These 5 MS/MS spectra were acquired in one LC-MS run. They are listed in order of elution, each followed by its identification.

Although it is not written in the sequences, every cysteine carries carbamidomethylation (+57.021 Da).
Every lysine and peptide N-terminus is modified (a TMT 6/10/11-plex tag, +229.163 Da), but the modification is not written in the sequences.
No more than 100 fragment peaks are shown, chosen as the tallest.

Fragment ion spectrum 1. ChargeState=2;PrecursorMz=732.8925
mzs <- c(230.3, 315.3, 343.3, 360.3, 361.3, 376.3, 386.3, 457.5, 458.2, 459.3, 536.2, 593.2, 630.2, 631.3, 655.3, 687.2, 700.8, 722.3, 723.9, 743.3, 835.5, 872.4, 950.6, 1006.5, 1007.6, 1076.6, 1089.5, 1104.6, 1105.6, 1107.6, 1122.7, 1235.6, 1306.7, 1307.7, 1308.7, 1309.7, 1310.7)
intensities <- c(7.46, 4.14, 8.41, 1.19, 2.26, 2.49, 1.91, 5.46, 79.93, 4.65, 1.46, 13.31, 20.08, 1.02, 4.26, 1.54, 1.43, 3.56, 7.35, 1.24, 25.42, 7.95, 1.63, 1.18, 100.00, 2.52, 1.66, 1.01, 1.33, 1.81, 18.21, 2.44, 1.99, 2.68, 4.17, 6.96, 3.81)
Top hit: LN[Deamidated]GDIEGCK
Probability correct: 0.99
Fragment ions: 315.3 [a1] | 343.3 [b1] | 376.3 [y1] | 458.2 [b2] | 459.3 [b2 iso1] | 593.2 [y3] | 630.2 [b4] | 631.3 [b4 iso1] | 722.3 [y4] | 723.9 [precursor-H2O++] | 743.3 [b5] | 835.5 [y5] | 872.4 [b6] | 1007.6 [y7] | 1089.5 [b8] | 1122.7 [y8]

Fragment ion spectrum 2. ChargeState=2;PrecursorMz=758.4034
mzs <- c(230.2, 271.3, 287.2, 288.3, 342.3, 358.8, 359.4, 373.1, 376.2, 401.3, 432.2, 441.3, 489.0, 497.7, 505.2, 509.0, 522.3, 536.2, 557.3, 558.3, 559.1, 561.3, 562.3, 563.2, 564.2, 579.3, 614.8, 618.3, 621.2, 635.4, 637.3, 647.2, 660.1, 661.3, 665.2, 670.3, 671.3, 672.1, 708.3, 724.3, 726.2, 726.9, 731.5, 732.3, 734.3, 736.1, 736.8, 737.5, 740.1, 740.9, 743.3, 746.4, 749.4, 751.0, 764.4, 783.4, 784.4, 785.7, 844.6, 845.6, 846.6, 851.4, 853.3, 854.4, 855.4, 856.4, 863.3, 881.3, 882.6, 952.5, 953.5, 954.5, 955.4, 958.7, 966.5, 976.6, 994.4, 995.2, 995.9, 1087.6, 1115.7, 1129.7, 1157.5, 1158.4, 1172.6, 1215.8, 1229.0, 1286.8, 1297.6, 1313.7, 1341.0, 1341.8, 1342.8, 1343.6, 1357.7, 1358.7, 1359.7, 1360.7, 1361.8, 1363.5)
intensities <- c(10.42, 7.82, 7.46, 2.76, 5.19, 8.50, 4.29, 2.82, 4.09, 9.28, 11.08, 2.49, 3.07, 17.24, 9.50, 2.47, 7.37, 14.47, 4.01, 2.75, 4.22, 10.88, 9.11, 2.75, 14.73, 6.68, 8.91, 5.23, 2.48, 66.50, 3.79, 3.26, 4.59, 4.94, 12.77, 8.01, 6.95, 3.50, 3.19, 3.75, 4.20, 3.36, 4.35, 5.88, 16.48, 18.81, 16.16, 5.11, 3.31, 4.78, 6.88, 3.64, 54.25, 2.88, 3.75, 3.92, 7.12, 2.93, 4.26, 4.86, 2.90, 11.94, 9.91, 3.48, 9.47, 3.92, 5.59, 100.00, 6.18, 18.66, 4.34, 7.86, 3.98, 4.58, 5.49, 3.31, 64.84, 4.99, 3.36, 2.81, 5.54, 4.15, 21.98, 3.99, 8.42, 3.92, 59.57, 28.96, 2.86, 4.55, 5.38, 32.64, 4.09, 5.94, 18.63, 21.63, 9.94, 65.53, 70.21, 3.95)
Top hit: GGGYTSQ[Deamidated]IYAIR
Probability correct: 0.99
Fragment ions: 287.2 [b1] | 373.1 [a3] | 401.3 [b3] | 505.2 [y4-NH3] | 522.3 [y4] | 536.2 [a4] | 564.2 [b4] | 618.3 [y5-NH3] | 635.4 [y5] | 637.3 [a5] | 647.2 [b5-H2O] | 665.2 [b5] | 724.3 [a6] | 734.3 [b6-H2O] | 746.4 [y6-H2O] | 749.4 [precursor-H2O++] | 764.4 [y6] | 851.4 [y7] | 863.3 [b7-H2O] | 881.3 [b7] | 952.5 [y8] | 953.5 [y8 iso1] | 966.5 [a8] | 994.4 [b8] | 1157.5 [b9] | 1158.4 [b9 iso1] | 1172.6 [y10] | 1341.8 [b11] | 1342.8 [b11 iso1]

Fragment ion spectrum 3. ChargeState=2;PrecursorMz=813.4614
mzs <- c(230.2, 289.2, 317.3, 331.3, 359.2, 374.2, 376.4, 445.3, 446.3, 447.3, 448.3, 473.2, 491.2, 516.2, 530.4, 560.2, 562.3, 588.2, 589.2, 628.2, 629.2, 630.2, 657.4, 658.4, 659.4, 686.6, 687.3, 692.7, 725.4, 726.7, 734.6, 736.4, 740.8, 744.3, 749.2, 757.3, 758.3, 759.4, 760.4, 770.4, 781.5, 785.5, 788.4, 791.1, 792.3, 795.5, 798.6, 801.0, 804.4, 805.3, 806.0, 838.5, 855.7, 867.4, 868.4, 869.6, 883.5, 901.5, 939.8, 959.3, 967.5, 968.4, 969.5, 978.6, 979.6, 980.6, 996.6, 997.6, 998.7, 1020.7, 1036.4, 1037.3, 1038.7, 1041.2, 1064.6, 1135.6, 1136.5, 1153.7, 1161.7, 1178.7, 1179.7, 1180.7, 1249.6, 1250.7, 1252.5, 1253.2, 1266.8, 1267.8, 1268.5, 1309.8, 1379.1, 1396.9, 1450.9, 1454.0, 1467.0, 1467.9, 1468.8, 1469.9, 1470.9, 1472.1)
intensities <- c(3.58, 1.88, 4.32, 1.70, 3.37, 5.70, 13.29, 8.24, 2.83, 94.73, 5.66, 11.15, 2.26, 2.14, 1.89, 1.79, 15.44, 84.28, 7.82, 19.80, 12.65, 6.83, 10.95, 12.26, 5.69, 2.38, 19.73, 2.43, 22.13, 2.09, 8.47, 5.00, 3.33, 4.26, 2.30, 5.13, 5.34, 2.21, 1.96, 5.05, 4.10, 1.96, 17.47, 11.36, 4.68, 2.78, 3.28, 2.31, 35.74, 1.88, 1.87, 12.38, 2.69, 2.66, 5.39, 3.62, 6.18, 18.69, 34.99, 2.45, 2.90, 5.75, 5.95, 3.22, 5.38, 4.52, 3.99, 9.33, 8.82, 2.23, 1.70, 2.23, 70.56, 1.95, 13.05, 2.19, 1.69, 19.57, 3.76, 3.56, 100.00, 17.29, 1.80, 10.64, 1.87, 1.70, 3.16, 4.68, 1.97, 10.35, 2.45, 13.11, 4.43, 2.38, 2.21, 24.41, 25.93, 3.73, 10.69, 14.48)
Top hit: SGVDVTLYDAK
Probability correct: 0.99
Fragment ions: 289.2 [a1] | 317.3 [b1] | 359.2 [y1-NH3] | 374.2 [b2] | 376.4 [y1] | 445.3 [a3] | 447.3 [y2] | 448.3 [y2 iso1] | 473.2 [b3] | 562.3 [y3] | 588.2 [b4] | 589.2 [b4 iso1] | 687.3 [b5] | 725.4 [y4] | 770.4 [b6-H2O] | 788.4 [b6] | 804.4 [precursor-H2O++] | 838.5 [y5] | 883.5 [b7-H2O] | 901.5 [b7] | 939.8 [y6] | 1020.7 [y7-H2O] | 1038.7 [y7] | 1064.6 [b8] | 1135.6 [y8-H2O] | 1153.7 [y8] | 1161.7 [b9-H2O] | 1179.7 [b9] | 1180.7 [b9 iso1] | 1250.7 [b10] | 1309.8 [y10]

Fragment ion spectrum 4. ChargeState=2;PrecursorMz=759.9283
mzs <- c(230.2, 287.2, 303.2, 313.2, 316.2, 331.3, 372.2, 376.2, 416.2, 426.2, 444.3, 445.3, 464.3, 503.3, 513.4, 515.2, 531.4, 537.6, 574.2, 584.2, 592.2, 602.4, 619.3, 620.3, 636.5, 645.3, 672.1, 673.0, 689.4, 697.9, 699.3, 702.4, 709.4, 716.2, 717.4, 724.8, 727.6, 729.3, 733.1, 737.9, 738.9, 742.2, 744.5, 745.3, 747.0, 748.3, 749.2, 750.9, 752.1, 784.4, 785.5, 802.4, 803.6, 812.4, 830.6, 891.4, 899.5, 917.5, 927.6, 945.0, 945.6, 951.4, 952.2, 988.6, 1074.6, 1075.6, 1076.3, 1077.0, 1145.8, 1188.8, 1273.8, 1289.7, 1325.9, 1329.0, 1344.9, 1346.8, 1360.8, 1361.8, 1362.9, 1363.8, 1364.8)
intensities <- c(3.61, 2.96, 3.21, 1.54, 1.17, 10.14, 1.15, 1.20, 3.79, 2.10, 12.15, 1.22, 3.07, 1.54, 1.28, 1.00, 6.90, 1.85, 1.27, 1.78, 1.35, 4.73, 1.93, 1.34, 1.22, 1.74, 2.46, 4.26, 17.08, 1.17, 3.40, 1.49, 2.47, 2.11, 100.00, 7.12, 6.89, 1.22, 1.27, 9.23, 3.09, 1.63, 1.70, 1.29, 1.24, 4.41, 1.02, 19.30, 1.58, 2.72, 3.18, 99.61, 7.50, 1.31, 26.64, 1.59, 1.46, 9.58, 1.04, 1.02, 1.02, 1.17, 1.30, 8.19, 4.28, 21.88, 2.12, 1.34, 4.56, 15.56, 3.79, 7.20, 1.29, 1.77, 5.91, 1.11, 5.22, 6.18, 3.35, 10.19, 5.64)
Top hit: TISADLPFAQAR
Probability correct: 0.99
Fragment ions: 303.2 [a1] | 331.3 [b1] | 416.2 [a2] | 426.2 [b2-H2O] | 444.3 [b2] | 531.4 [b3] | 602.4 [b4] | 689.4 [y6] | 699.3 [b5-H2O] | 717.4 [b5] | 750.9 [precursor-H2O++] | 785.5 [y7-NH3] | 802.4 [y7] | 830.6 [b6] | 917.5 [y8] | 988.6 [y9] | 1074.6 [b8] | 1075.6 [y10] | 1145.8 [b9] | 1188.8 [y11] | 1273.8 [b10] | 1344.9 [b11]

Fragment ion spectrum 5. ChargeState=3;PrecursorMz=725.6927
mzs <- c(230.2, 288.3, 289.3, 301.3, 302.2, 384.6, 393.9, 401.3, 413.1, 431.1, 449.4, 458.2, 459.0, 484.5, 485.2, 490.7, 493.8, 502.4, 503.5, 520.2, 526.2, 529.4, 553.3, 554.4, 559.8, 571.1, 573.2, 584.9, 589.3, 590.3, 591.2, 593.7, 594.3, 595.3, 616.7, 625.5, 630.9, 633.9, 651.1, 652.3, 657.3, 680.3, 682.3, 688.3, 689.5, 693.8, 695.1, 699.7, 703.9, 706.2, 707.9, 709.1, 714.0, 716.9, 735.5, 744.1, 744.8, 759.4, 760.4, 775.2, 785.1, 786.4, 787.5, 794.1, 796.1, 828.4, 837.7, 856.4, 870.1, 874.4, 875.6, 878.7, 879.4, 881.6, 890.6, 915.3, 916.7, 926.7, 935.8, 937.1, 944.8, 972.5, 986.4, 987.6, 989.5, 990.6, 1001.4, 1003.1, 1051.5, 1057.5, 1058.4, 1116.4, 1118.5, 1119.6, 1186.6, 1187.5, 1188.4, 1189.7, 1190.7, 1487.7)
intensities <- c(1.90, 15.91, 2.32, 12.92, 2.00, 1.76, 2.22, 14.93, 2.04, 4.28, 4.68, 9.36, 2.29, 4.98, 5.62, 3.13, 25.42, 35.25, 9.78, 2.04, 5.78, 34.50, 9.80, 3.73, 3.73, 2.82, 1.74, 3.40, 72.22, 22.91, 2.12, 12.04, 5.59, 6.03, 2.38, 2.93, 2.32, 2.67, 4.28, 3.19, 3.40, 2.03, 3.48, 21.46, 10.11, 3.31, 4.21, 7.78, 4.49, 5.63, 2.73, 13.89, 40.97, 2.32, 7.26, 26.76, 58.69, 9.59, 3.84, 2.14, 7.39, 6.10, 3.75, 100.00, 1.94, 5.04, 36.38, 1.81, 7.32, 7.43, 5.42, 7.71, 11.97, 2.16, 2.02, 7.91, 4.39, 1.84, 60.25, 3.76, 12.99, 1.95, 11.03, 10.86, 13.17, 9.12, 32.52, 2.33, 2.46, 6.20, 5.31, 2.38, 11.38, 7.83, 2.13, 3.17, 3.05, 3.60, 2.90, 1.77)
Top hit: APSN[Deamidated]GEEAAEDDAVSTLLR
Probability correct: 0.90
Fragment ions: 288.3 [y2] | 301.3 [b1] | 401.3 [y3] | 458.2 [b7++] | 485.2 [b3] | 493.8 [b8++] | 502.4 [y4] | 503.5 [y4 iso1] | 529.4 [b9++] | 559.8 [y10++] | 589.3 [y5] | 590.3 [y5 iso1] | 593.7 [b10++] | 595.3 [y11++] | 630.9 [y12++] | 657.3 [b5] | 688.3 [y6] | 689.5 [y6 iso1] | 709.1 [b12++] | 744.1 [b13++] | 759.4 [y7] | 760.4 [y7 iso1] | 794.1 [b14++] | 837.7 [b15++] | 874.4 [y8] | 915.3 [b7] | 944.8 [b17++] | 986.4 [b8] | 989.5 [y9] | 990.6 [y9 iso1] | 1001.4 [b18++] | 1057.5 [b9] | 1058.4 [b9 iso1] | 1118.5 [y10] | 1119.6 [y10 iso1] | 1186.6 [b10] | 1189.7 [y11] | 1190.7 [y11 iso1] | 1487.7 [b13]

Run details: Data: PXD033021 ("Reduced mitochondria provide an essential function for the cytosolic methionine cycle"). Source organism: Paratrimastix pyriformis. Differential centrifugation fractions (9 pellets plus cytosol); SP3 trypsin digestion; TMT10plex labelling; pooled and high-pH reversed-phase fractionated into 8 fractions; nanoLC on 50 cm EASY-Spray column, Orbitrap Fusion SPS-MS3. Conditions of this sample: material: cells; tmt channels: differential centrifugation subcellular fractions (LOPIT). The proteins had been digested by trypsin. MS instrument: Orbitrap Fusion | fragmentation: CID. Fragments were measured at unit resolution, so match them within 0.5 m/z.